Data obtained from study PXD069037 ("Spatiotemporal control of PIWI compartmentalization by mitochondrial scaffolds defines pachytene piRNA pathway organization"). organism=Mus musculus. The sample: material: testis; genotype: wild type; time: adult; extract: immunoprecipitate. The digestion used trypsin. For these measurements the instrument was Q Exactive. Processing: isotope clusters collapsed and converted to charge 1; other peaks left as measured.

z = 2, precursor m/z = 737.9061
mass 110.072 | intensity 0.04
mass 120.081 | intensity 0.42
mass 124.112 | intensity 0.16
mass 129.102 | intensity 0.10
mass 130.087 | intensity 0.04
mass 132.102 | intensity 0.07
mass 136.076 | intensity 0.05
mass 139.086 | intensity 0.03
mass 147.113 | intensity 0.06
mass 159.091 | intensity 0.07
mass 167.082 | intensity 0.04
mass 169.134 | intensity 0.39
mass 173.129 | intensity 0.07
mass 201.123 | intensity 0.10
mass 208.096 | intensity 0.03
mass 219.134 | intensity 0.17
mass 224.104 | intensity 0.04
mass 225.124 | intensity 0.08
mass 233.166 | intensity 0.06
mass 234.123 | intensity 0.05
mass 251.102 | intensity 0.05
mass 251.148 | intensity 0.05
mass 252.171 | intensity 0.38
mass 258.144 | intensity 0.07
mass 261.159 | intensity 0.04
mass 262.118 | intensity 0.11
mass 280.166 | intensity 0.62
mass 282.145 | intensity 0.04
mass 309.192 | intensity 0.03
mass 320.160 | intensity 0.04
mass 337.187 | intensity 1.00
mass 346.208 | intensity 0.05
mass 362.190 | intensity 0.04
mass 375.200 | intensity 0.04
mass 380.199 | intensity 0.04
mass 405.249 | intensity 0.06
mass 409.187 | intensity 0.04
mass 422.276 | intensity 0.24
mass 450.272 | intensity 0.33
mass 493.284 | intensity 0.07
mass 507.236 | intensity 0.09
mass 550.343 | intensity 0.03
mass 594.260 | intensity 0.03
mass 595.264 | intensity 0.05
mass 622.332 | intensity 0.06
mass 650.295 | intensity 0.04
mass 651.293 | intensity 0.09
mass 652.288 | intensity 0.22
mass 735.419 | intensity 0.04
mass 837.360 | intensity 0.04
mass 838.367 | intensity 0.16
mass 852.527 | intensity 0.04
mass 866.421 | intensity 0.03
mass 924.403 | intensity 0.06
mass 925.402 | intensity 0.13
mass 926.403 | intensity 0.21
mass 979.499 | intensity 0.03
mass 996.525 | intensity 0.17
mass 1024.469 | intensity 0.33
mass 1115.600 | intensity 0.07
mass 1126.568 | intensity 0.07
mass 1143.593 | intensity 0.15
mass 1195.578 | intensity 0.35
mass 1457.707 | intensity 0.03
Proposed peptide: NKHLEIFNFLSL
Match probability: 99%
Other candidates: n/a
Molecular formula: C70H107N17O18; Calculated mass: 1473.7980 Da; Error: -0.2 ppm; Bonds covered: 8 of 11; Protein: Ankyrin repeat, SAM and basic leucine zipper domain-containing protein 1 (Asz1, Q8VD46); Residues: 225-236; Peptide ends: one end was not made by the enzyme; Stretches of unproven order: N1-H3, F7-N8
Fragment annotation: {"110.072": "Imm-H", "120.081": "Imm-F", "132.102": "y1+", "201.123": "y2-H2O+", "219.134": "y2+", "362.190": "b3-H2O+", "380.199": "b3+", "493.284": "b4+", "622.332": "b5+", "735.419": "b6+", "979.499": "b8-NH3+", "996.525": "b8+", "1115.600": "a9+", "1126.568": "b9-NH3+", "1143.593": "b9+"}